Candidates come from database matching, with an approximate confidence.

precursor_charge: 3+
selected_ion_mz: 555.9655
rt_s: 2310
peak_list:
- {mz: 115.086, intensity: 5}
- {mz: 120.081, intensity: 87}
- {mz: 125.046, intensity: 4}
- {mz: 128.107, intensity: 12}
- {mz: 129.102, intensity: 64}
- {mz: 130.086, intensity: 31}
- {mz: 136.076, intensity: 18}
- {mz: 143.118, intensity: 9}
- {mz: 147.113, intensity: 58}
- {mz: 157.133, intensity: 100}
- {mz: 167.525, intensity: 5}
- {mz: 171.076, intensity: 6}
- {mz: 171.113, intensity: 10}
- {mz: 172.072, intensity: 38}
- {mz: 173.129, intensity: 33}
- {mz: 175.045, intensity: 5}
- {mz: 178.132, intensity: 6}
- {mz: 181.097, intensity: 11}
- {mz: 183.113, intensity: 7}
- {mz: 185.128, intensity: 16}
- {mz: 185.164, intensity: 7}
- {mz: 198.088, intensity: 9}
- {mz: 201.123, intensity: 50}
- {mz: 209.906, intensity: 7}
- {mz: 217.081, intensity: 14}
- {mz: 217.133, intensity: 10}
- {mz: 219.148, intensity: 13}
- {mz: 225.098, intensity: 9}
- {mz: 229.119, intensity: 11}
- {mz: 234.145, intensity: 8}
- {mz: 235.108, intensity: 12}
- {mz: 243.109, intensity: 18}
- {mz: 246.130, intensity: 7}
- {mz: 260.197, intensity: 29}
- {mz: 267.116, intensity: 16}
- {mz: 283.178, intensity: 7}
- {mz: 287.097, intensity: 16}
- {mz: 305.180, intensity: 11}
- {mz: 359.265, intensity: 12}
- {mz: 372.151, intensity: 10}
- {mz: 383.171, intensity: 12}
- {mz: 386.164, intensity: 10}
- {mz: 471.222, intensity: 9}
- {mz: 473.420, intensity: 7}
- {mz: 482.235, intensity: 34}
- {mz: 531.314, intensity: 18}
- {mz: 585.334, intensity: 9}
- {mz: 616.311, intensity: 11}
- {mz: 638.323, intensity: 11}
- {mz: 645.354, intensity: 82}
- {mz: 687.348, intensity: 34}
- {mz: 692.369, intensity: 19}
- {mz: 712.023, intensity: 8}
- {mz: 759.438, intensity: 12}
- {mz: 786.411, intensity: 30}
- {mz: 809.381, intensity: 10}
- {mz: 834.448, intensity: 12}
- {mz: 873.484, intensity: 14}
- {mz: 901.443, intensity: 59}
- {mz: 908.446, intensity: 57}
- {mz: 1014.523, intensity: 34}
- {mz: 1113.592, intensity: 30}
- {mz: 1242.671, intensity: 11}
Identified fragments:
147.11,y1+ +K
260.20,y2+ +L
359.27,y3+ +V
531.31,y5+ +GD
645.35,y6+ +N
201.12,b2+ +VT
482.24,b5+ +SHG
692.37,b7+ +PL
908.45,b9+ +TD
129.10,y1-H2O+
130.09,y1-NH3+
183.11,b2-H2O+
173.13,a2+
287.10,internal NGD
386.16,internal NGDV
Best candidate: VTSHGPLTDLNGDVLK (confidence 99%)
Mods: none; Molecular formula: C72H120N20O25; Calculated mass: 1664.8733 Da; Mass error: +0.8 ppm; Bonds covered: 9 of 15; Measured neutral mass: 1664.875 Da

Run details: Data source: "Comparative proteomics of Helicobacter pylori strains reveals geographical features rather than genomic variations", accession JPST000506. Conditions of this sample: organism: Helicobacter pylori. The protease used was trypsin.